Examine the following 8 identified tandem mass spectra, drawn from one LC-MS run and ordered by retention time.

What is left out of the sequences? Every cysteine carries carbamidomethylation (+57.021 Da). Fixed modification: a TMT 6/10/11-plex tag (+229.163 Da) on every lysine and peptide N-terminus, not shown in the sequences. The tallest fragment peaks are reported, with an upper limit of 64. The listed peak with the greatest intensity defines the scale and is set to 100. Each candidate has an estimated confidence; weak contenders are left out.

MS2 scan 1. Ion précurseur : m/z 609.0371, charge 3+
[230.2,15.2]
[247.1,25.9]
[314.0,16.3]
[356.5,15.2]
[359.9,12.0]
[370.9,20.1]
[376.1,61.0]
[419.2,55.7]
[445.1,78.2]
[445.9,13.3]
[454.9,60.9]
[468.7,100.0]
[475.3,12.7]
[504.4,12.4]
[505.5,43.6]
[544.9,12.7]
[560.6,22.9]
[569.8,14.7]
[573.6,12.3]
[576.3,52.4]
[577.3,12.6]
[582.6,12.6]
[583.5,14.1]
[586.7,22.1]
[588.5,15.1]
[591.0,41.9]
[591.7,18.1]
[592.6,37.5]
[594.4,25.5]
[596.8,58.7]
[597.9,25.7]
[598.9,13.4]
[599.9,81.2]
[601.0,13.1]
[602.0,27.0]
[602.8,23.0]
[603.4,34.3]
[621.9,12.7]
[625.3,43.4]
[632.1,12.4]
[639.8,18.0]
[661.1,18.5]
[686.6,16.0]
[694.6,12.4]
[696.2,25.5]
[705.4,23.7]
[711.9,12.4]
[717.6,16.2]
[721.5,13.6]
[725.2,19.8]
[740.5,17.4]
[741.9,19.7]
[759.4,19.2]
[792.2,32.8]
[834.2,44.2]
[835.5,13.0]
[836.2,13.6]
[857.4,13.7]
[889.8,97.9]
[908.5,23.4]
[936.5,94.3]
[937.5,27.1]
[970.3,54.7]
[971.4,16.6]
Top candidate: RIQLPVPSEAEK
Certainty: 99%
Peak identities:
* 376.1 = y1 +K
* 505.5 = y2 +E
* 576.3 = y3 +A
* 705.4 = y4 +E
* 792.2 = y5 +S
* 445.1 = y6(2+) +P
* 599.9 = y9(2+) +LPV
* 740.5 = b4
* 370.9 = b4(2+)
* 419.2 = b5(2+) +P
* 936.5 = b6 +V
* 468.7 = b6(2+)
* 625.3 = b9(2+) +PSE
* 661.1 = b10(2+) +A
* 603.4 = prec-18(3+)
* 577.3 = y3 13C
* 937.5 = b6 13C

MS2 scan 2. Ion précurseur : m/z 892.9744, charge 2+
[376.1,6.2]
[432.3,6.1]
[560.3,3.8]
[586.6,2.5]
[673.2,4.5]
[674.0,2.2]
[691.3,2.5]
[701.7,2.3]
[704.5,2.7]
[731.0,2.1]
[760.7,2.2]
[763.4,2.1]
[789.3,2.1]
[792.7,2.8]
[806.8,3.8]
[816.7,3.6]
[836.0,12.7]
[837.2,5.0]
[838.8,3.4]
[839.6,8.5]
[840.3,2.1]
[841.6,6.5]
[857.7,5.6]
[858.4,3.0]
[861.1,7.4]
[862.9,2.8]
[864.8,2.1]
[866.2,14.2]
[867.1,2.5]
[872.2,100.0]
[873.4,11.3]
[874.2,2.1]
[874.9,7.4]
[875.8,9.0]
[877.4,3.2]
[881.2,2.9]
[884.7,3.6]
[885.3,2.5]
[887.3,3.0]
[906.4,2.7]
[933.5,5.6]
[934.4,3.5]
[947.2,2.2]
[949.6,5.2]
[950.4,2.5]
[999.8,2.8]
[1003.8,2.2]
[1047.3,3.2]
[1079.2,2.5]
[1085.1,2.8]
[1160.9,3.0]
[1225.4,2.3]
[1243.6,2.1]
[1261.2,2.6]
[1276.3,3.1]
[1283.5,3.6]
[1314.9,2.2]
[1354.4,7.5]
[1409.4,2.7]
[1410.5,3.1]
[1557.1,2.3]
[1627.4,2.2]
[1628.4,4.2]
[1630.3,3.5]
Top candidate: SDAGLYWCQVK
Certainty: 90%
Peak identities:
* 376.1 = y1 +K
* 763.4 = y4 +CQV
* 949.6 = y5 +W
* 432.3 = b2 +SD
* 560.3 = b4 +AG
* 673.2 = b5 +L
* 674.0 = b5 13C
* 950.4 = y5 13C

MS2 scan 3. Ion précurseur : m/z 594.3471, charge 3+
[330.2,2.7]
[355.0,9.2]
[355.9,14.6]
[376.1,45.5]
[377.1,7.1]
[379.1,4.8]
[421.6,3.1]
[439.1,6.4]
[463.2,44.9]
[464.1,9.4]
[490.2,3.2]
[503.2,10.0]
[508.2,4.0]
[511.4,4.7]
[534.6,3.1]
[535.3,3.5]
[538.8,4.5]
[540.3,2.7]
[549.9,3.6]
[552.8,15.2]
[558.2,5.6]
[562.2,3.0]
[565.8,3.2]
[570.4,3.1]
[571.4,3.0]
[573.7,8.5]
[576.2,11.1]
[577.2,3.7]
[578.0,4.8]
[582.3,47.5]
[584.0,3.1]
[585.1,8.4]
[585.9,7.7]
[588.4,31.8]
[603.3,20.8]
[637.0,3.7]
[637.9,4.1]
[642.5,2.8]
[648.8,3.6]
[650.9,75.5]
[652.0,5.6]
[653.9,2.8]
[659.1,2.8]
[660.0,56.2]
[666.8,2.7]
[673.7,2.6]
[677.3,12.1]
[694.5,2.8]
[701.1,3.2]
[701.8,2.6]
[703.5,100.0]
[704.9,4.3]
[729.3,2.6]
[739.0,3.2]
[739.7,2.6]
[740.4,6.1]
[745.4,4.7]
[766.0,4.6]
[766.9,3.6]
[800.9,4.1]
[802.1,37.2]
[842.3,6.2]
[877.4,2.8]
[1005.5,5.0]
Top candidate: VDNGNIYVTLSK
Certainty: 99%
Peak identities:
* 376.1 = y1 +K
* 463.2 = y2 +S
* 576.2 = y3 +L
* 677.3 = y4 +T
* 729.3 = b5
* 842.3 = b6 +I
* 421.6 = b6(2+)
* 503.2 = b7(2+) +Y
* 552.8 = b8(2+) +V
* 660.0 = b10(2+) +TL
* 703.5 = b11(2+) +S
* 650.9 = b10-18(2+)
* 603.3 = b9(2+) or y9-18(2+)
* 588.4 = prec-18(3+)
* 377.1 = y1 13C
* 464.1 = y2 13C
* 577.2 = y3 13C

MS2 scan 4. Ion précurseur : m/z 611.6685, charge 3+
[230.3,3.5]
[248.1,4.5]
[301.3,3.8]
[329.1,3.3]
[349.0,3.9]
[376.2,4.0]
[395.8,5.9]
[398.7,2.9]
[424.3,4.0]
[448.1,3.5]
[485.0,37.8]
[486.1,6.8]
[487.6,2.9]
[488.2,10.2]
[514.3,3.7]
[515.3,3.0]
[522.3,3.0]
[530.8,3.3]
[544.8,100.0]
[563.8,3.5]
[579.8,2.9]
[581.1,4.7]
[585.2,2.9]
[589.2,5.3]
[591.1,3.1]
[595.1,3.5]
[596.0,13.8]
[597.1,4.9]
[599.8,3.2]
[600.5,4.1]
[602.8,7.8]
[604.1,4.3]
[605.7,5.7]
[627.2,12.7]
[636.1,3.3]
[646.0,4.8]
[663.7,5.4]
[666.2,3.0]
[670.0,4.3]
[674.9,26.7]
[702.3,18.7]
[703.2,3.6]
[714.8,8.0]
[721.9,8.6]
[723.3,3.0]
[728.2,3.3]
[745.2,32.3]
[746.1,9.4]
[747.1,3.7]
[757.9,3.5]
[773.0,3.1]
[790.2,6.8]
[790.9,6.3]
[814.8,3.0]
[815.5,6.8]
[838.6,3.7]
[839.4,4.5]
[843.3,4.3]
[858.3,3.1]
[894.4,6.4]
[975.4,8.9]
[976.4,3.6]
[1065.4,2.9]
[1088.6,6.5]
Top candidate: GQLVYGQLMEPVNR
Certainty: 90%
Peak identities:
* 485.0 = y4
* 745.2 = y6 +ME
* 858.3 = y7 +L
* 522.3 = y9(2+) +GQ
* 627.2 = b4
* 975.4 = b7 +YGQ
* 488.2 = b7(2+)
* 1088.6 = b8 +L
* 544.8 = b8(2+)
* 674.9 = b10(2+) +ME
* 596.0 = y5-18
* 714.8 = b11-18(2+) or b11-17(2+)
* 486.1 = y4 13C
* 597.1 = y5-18 13C
* 746.1 = y6 13C
* 976.4 = b7 13C

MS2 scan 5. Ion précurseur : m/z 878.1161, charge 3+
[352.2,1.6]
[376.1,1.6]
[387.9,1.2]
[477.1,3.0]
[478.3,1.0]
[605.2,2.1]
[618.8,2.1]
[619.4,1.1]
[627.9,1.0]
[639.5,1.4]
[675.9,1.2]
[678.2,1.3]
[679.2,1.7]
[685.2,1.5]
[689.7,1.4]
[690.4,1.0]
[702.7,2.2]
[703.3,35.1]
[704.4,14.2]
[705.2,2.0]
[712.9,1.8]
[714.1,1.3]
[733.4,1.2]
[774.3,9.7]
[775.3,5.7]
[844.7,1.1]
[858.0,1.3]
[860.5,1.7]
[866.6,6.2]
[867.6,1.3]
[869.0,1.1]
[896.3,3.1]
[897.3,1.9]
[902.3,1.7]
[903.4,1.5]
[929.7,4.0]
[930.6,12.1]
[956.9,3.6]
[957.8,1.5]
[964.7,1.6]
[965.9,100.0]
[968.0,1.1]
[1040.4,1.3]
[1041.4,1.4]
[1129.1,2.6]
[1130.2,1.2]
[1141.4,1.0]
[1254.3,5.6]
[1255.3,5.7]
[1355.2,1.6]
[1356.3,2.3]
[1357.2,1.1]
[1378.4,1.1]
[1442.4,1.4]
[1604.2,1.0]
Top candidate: FDQLYGSTITSCQQAPETK
Certainty: 99%
Peak identities:
* 477.1 = y2 +TK
* 703.3 = y4 +PE
* 774.3 = y5 +A
* 896.3 = b5
* 1254.3 = b9
* 929.7 = b14(2+)
* 965.9 = b15(2+) +A
* 1129.1 = b18(2+) +PET
* 618.8 = b9-18(2+)
* 704.4 = y4 13C
* 775.3 = y5 13C
* 897.3 = b5 13C

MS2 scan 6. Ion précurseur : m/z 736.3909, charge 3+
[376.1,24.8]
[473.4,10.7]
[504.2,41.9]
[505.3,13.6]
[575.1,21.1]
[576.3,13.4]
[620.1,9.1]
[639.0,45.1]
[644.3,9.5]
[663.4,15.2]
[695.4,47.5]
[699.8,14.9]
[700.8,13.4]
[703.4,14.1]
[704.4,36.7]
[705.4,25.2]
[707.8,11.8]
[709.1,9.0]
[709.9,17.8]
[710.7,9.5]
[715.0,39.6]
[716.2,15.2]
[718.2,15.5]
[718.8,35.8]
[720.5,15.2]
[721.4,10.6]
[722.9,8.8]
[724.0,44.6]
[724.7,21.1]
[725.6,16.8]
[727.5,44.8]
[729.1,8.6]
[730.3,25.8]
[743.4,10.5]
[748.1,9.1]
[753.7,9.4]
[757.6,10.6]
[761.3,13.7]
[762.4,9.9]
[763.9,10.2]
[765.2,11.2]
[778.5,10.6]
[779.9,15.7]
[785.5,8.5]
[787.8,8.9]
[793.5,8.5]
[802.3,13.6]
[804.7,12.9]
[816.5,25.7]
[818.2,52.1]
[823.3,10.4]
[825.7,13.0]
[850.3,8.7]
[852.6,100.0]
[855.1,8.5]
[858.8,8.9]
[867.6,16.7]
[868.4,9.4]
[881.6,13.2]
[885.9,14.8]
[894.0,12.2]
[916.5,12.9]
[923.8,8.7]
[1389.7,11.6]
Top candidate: QSPSTCSEGLLGWAQK
Certainty: 90%
Peak identities:
* 376.1 = y1 +K
* 504.2 = y2 +Q
* 761.3 = y4 +WA
* 818.2 = y5 +G
* 730.3 = b5
* 639.0 = b10(2+)
* 1389.7 = b11 +L
* 695.4 = b11(2+)
* 724.0 = b12(2+) +G
* 852.6 = b14(2+) +WA
* 715.0 = b12-18(2+)
* 916.5 = b15(2+) or y15-18(2+)
* 505.3 = y2 13C

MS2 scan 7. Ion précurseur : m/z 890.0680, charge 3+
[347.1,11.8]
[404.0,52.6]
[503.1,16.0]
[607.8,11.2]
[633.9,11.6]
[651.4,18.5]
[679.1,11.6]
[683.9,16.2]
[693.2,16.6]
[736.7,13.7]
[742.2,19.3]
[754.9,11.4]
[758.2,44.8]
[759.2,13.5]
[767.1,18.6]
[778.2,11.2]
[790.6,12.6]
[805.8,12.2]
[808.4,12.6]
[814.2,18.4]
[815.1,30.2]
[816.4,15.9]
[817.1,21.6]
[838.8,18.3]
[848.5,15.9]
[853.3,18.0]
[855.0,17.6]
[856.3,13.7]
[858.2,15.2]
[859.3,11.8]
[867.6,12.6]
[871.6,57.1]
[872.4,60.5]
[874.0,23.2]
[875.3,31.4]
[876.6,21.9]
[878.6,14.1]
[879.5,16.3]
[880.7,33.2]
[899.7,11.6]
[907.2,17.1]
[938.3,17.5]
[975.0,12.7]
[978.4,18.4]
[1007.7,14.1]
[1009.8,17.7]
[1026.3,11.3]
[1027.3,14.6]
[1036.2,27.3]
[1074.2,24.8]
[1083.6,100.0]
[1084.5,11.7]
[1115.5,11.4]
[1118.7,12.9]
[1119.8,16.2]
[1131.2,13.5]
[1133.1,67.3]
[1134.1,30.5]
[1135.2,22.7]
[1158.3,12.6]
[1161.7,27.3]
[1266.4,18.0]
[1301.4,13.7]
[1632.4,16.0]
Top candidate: TYMSENAMGSTMVEEQFVGGDR
Certainty: 90%
Peak identities:
* 347.1 = y3 +GDR
* 404.0 = y4 +G
* 503.1 = y5 +V
* 778.2 = y7 +QF
* 907.2 = y8 +E
* 1036.2 = y9 +E
* 1266.4 = y11 +MV
* 633.9 = y11(2+)
* 1026.3 = b7
* 1301.4 = b10 +MGS
* 767.1 = b12(2+) +TM
* 1632.4 = b13 +V
* 817.1 = b13(2+)
* 1009.8 = b16(2+) +EEQ
* 1083.6 = b17(2+) +F
* 1133.1 = b18(2+) +V
* 1161.7 = b19(2+) +G
* 938.3 = b6-17
* 758.2 = b12-18(2+)
* 872.4 = b14-18(2+)

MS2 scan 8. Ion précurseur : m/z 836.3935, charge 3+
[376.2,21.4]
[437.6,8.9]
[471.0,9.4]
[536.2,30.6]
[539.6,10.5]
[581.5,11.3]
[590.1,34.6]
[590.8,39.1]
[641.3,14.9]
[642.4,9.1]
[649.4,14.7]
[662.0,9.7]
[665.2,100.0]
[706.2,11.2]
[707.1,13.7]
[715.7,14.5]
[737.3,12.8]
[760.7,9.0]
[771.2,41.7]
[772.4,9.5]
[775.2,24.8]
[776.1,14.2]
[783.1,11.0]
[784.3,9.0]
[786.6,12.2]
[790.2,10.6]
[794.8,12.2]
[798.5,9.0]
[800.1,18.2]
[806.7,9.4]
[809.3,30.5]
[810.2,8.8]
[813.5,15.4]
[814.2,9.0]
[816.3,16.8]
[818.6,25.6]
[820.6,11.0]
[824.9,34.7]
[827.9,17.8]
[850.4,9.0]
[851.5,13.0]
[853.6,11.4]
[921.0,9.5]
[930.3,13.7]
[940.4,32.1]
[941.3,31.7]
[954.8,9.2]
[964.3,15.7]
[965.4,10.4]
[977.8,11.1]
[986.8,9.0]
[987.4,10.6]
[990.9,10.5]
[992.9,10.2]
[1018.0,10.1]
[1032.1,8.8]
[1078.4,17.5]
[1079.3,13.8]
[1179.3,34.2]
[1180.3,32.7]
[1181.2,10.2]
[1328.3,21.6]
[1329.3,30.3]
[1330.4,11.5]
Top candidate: ENTMCVNTPGSFMCICK
Certainty: 99%
Peak identities:
* 376.2 = y1 +K
* 536.2 = y2 +C
* 809.3 = y4 +CI
* 940.4 = y5 +M
* 665.2 = y9(2+)
* 715.7 = y10(2+) +T
* 1018.0 = y15(2+)
* 964.3 = b6
* 1078.4 = b7 +N
* 1179.3 = b8 +T
* 590.1 = b8(2+)
* 930.3 = b14(2+)
* 775.2 = b12-18(2+)
* 921.0 = b14-18(2+)
* 810.2 = y4 13C
* 965.4 = b6 13C
* 1079.3 = b7 13C

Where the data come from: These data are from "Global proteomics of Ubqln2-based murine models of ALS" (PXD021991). Species in the dataset: Homo sapiens and Mus musculus. Conditions of this sample: material: hippocampus; tmt channels: Ubqln2 knockout and wild type littermates mixed; method: TMT10-plex SPS-MS3, Orbitrap Fusion; fraction: 11. The proteins were cleaved with trypsin. Fragmentation | CID. Expect fragment mass errors of up to 0.5 m/z.